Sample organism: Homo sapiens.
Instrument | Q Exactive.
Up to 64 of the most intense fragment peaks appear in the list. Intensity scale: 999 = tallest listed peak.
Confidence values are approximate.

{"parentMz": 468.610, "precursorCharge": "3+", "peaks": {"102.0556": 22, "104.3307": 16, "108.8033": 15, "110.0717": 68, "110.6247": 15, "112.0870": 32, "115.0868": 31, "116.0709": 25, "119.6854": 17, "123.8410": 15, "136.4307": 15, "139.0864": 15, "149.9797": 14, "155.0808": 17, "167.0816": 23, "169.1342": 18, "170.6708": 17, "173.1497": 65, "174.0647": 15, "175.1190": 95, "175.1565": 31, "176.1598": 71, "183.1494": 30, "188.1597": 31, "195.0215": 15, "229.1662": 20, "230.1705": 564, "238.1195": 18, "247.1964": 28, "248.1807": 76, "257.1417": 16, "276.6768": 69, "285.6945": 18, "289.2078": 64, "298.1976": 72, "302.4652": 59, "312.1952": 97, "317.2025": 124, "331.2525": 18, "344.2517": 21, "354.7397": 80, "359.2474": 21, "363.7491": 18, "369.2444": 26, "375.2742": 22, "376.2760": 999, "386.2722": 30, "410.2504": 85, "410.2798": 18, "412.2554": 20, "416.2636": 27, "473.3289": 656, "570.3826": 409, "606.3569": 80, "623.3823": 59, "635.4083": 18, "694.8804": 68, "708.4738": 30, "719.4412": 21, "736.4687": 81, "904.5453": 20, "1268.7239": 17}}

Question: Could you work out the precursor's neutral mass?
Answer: Neutral mass: 1402.808 Da; formula: (m/z − 1.00728) × 3.

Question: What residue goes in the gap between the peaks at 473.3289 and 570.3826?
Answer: Difference 97.0537, in line with proline (P) (residue mass 97.0528).

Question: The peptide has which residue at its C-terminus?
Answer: Lysine [K].

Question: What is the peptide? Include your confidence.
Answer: [+229.1629]-RPS[+79.9663]ALPPK[+229.1629] (0.99)

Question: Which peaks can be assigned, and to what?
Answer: 376.2760 y1, 473.3289 y2, 570.3826 y3, 285.6945 y3(2+), 386.2722 b1, 359.2474 y1-NH3, 369.2444 y5-NH3(2+), 276.6768 b3-H3PO4(2+), 623.3823 b4-H3PO4, 312.1952 b4-H3PO4(2+), 736.4687 b5-H3PO4, 112.0870 imm. R-NH3, 230.1705 tag ion

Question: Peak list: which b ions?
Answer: b1.

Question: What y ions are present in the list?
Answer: y1, y2 and y3.